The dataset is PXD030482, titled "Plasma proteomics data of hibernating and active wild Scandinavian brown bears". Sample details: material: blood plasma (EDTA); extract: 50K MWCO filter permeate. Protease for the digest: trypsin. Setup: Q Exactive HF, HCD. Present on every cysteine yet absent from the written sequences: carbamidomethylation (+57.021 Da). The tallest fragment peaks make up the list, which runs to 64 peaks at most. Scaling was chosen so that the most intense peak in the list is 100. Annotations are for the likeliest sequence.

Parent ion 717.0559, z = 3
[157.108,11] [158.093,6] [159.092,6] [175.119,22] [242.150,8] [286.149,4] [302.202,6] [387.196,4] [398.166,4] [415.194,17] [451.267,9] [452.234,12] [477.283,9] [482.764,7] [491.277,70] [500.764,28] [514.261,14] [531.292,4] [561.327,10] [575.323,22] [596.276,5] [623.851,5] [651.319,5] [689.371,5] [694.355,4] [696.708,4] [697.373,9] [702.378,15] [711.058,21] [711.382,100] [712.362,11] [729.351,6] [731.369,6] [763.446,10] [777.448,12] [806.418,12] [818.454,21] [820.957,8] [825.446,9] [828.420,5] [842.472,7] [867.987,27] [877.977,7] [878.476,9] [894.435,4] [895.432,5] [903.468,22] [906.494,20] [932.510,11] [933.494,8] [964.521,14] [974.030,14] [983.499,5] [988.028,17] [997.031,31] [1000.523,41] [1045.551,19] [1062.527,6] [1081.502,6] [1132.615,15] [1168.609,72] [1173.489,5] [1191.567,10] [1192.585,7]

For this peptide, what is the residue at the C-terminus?
The residue is arginine (R).

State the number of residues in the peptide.
A total of 20 residues.

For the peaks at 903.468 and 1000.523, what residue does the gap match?
Gap of 97.055 observed, consistent with residue mass 97.053 for proline (P).

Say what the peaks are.
m/z 711.38: prec-NH3+++
m/z 1168.61: y(12)
m/z 491.28: b(8)++
m/z 1000.52: y(10)
m/z 997.03: y(19)++
m/z 500.76: y(10)++
m/z 867.99: y(17)++
m/z 175.12: y(1)
m/z 575.32: b(10)++
m/z 903.47: y(9)
m/z 711.06: prec-H2O+++
m/z 818.45: y(16)++
m/z 906.49: b(18)++
m/z 988.03: b(19)++
m/z 415.19: b(3)
m/z 1132.62: b(10)-NH3
m/z 514.26: b(4)
m/z 964.52: b(8)-NH3
m/z 777.45: b(14)++
m/z 806.42: y(8)
m/z 712.36: b(6)
m/z 932.51: y(18)++
m/z 157.11: y(1)-H2O
m/z 825.45: b(7)
m/z 878.48: b(17)++ iso1
m/z 820.96: b(15)++
m/z 482.76: b(8)-NH3++
m/z 877.98: b(17)++
m/z 158.09: y(1)-NH3
m/z 623.85: b(11)++
m/z 983.50: y(10)-NH3
m/z 596.28: y(6)
m/z 398.17: b(3)-NH3
m/z 286.15: b(2)
m/z 531.29: b(9)-NH3++
m/z 694.36: b(6)-H2O
m/z 387.20: a(3)

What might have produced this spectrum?
1) REEVPTLRPAPPPISGGGYR	0.99

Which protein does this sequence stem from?
Fibrinogen beta chain (FGB, A0A8M1FDK5, Ursus maritimus), residues 134 to 153.

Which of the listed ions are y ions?
y1, y6, y8, y9, y10, y12, y16, y17, y18 and y19.

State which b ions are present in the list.
b2, b3, b4, b6, b7, b8, b10, b11, b14, b15, b17, b18 and b19.